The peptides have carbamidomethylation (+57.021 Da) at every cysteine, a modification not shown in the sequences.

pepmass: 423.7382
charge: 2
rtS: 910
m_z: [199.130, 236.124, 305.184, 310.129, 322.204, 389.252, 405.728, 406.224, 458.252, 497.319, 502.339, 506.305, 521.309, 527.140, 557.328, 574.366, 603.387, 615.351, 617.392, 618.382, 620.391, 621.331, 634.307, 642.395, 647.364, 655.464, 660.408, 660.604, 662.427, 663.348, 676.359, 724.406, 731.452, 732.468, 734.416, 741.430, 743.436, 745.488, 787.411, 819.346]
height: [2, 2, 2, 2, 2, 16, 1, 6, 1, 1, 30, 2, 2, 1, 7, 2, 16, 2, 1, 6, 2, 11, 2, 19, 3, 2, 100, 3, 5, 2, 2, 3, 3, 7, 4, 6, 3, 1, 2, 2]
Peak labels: 389.252 y3 | 502.339 y4 | 603.387 y5 | 660.408 y6 | 731.452 y7 | 642.395 y6-H2O
Peptide: DAGTLTIR (0.99)
Modified residues: none
Calculated monoisotopic mass: 845.4607 Da
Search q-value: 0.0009
Precursor neutral mass: 845.462 Da

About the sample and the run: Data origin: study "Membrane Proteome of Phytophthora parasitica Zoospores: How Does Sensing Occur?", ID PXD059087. The sample originates from Phytophthora nicotianae. Sample conditions: material: zoospore flagella membrane fraction; time: zoospore stage; medium: V8 liquid medium, then 2% water agar for 7 days, zoospores released in water; extract: membrane-enriched (Mem-PER), SDS-PAGE gel band in-gel tryptic digest. The peptides result from digestion with trypsin. Measured on timsTOF Pro.